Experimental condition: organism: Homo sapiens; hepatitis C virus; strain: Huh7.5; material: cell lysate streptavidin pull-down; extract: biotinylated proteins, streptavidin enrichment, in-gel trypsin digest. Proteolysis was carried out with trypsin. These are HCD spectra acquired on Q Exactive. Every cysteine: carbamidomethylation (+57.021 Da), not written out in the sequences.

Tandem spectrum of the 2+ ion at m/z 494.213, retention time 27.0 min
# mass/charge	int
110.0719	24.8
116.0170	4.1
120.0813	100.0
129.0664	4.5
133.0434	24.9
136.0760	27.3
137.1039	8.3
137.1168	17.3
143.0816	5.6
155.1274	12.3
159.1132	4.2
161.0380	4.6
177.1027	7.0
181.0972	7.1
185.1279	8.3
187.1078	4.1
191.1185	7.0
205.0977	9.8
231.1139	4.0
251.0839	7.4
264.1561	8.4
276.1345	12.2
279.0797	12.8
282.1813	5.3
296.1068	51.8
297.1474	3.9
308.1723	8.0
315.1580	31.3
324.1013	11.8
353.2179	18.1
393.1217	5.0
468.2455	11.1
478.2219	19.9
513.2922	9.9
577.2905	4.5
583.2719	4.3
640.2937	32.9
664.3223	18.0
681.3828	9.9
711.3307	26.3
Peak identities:
296.1068 a2+
315.1580 y2+
136.0760 immonium Y
133.0434 a1+
478.2219 y3+
664.3223 y5+
137.1168 y1-H2O+
155.1274 y1+
324.1013 b2+
393.1217 b3-H2O+
577.2905 y4+
297.1474 y2-H2O+
Top hit: CYSVYCK[Label:13C(6)15N(2)]
How sure: very high, 99%
Other possibilities: none in contention
Elemental formula: C36[13C]6H62N8[15N]2O13S2 | Cleavages seen: 5 of 6 | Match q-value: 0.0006 | Neutral mass: 986.411 Da | Order taken from the database: C1-Y2